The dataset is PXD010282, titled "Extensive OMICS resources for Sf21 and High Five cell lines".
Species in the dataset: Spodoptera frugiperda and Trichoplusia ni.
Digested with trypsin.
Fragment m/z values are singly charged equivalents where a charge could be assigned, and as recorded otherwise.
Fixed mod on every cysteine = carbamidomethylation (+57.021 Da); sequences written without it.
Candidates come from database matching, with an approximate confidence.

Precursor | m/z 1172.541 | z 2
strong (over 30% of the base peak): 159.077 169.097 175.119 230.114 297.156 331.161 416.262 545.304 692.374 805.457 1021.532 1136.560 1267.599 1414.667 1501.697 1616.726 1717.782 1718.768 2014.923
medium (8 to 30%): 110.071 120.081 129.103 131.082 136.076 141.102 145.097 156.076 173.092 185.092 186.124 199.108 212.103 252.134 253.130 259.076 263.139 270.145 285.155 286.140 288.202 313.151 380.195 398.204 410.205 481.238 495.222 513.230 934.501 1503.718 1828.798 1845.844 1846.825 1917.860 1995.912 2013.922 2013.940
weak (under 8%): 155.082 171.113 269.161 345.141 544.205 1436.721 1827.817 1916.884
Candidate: SAATPAQTDSFMDSELFEQIR (confidence 99%)
Molecular formula: C100H154N26O37S
Calculated monoisotopic mass: 2343.0689 Da
Backbone bonds with an ion: 19 of 20
Termini: one end was not made by the enzyme
Residues the ladder does not order: S1-A2
Marked peaks: y8 (1021.532) | y12 (1501.697) | int. PAQ (297.156) | y10 (1267.599) | b3 (230.114) | y9 (1136.560) | b2 (159.077) | y13 (1616.726) | y11 (1414.667) | y1 (175.119) | y3 (416.262) | y5 (692.374) | y14 (1717.782) | y6 (805.457) | y4 (545.304) | b4 (331.161) | int. PA (169.097) | int. PAQTD (513.230) | int. AT (173.092) | a2 (131.082) | int. TPAQ (398.204) | b4-H2O (313.151) | y17-H2O (1995.912) | int. PA-CO (141.102) | y7 (934.501) | imm. F (120.081) | y2 (288.202) | b3-H2O (212.103) | y17 (2013.922) | int. AT-CO (145.097) | int. ATP-H2O (252.134) | y15-NH3 (1828.798) | b6-H2O (481.238) | y15 (1845.844) | int. ATP (270.145) | b5-H2O (410.205) | int. TP (199.108) | int. AT-H2O (155.082) | y15-H2O (1827.817) | int. TP-CO (171.113) | y16 (1916.884) | int. QTD (345.141)